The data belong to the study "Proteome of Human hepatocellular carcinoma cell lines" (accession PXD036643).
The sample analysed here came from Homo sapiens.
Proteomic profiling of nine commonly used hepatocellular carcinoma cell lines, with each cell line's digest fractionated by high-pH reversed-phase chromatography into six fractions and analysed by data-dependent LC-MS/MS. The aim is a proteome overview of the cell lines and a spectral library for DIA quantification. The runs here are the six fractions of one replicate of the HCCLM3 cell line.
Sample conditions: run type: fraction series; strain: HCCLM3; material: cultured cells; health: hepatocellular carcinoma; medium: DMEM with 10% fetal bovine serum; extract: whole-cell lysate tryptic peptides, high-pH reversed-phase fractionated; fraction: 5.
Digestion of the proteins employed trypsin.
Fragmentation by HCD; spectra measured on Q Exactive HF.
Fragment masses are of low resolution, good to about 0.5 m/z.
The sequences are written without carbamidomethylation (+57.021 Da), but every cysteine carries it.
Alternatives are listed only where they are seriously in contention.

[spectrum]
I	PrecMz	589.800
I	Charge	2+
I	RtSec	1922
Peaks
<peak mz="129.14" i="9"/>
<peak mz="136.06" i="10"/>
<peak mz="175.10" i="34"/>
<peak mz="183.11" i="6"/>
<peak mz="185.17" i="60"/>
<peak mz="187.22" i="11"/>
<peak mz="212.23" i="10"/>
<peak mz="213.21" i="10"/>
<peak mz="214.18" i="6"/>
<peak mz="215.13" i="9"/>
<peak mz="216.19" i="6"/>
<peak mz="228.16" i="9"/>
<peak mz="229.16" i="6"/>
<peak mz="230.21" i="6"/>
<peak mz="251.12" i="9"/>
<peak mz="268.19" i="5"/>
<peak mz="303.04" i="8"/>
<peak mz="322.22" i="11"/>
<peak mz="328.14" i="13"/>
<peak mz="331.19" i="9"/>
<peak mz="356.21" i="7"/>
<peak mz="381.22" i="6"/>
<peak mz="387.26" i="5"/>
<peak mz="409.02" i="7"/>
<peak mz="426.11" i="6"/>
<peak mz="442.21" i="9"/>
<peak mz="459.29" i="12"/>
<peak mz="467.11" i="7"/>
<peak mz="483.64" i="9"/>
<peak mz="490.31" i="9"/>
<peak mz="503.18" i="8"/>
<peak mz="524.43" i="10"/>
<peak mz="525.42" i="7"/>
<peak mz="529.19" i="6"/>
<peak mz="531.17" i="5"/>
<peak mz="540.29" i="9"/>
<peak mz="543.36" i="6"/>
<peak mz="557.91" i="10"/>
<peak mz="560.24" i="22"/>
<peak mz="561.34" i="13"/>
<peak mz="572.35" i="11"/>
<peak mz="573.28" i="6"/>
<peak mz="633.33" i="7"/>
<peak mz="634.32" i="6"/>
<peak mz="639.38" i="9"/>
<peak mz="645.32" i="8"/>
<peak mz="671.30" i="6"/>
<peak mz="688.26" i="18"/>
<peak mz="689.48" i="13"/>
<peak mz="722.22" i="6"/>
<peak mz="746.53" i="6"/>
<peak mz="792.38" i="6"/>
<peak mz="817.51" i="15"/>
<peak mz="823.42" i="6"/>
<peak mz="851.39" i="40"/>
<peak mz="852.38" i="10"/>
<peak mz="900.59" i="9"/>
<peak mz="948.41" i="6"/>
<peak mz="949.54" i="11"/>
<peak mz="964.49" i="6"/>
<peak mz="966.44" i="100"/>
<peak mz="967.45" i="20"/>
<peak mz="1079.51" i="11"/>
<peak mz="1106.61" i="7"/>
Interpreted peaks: {"y1": 175.10, "y2": 322.22, "y3": 459.29, "y4": 560.24, "y5": 688.26, "y6": 851.39, "y6++": 426.11, "y7": 966.44, "y7++": 483.64, "y8": 1079.51, "y8++": 540.29, "b2": 213.21, "b3": 328.14, "y3-NH3": 442.21, "y5-NH3": 671.30, "y7-H2O": 948.41, "a2": 185.17, "immonium Y": 136.06, "y6 iso1": 852.38, "y7 iso1": 967.45}
Candidate peptides:
1. VIDYQTHFR [99%]
Modified residues: none; Formula: C54H79N15O15; Monoisotopic mass: 1177.5880 Da; Cleavages seen: 8 of 8; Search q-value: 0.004; Precursor neutral mass: 1177.585 Da; Cleavage: one end was not made by the enzyme; Order not shown by the fragments: none